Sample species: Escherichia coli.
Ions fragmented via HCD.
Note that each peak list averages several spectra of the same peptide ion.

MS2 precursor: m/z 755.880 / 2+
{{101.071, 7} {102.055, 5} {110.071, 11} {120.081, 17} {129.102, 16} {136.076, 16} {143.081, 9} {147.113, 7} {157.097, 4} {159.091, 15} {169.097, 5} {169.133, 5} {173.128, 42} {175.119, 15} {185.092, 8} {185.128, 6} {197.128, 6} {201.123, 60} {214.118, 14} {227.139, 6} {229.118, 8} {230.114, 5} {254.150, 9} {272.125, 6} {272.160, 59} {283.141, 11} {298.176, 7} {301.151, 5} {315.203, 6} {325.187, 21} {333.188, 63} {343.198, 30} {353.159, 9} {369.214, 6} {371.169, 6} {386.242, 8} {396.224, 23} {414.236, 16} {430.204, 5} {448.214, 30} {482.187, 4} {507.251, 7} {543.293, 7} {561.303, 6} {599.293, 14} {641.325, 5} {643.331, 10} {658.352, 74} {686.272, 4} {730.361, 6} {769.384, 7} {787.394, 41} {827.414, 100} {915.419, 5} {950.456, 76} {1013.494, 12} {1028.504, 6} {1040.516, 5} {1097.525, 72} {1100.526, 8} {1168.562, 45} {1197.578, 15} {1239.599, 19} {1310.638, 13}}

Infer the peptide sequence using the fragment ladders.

The precursor ion (m/z 755.880, charge 2+) has a neutral mass of 1509.745 Da.

y ladder as read from the C-terminus, with water plus a proton (19.018) as the base:
y1 175.119: +156.101 = R
y3 333.188: +158.069 = a gap (could be A + S, or G + T, in either order)
y4 448.214: +115.026 = a mass that would fit D
y6 658.352: +210.138 = a gap (could be L/I + P, in either order)
y7 787.394: +129.042 = E
y9 1097.525: +310.131 = a gap (could be F + Y, in either order)
y10 1168.562: +71.037 = A
y11 1239.599: +71.037 = A
y12 1310.638: +71.039 = A
Delta (MH+ - last y): 200.11 = a gap (could be L/I + S, or T + V, in either order)

Take a proton (1.007) as the start and read the b series from the N-terminus:
b2 201.123: +200.116 = a gap (could be L/I + S, or T + V, in either order)
b3 272.160: +71.037 = A
b4 343.198: +71.038 = A
b5 414.236: +71.038 = A
b6 561.303: +147.067 = F
b? 950.456: +389.153 = a gap (residues unknown)

Between the cleavages of b 561.303 and y 787.394, by the precursor mass: 163.06 = Y
Between the cleavages of b 950.456 and y 658.352, by the precursor mass: 97.05 = P
Between the cleavages of b 950.456 and y 448.214, by the precursor mass: 113.09 = L/I

What the steps support is <200.116>AAAFYEPL<115.026><158.069>R; they leave the rest open. L = Leu or Ile.

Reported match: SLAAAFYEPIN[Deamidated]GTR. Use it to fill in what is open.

The gap of 200.116 is SL, calculated 200.116.
The gap of 115.026 is N[Deamidated], calculated 115.027.
The gap of 158.069 is GT, calculated 158.069.
Its calculated mass is 1509.746 Da, and the precursor gives 1509.745.

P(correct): 99%
Explained peaks:
175.119	y1+
333.188	y3+
448.214	y4+
658.352	y6+
787.394	y7+
1097.525	y9+
1168.562	y10+
1239.599	y11+
1310.638	y12+
201.123	b2+
272.160	b3+
343.198	b4+
414.236	b5+
561.303	b6+
950.456	b9+
430.204	y4-H2O+
641.325	y6-NH3+
769.384	y7-H2O+
254.150	b3-H2O+
325.187	b4-H2O+
396.224	b5-H2O+
543.293	b6-H2O+
173.128	a2+
315.203	a4+
386.242	a5+
143.081	int. AA
185.128	int. LA
214.118	int. AAA
229.118	int. IN[Deamidated]
102.055	Imm-E
120.081	Imm-F
136.076	Imm-Y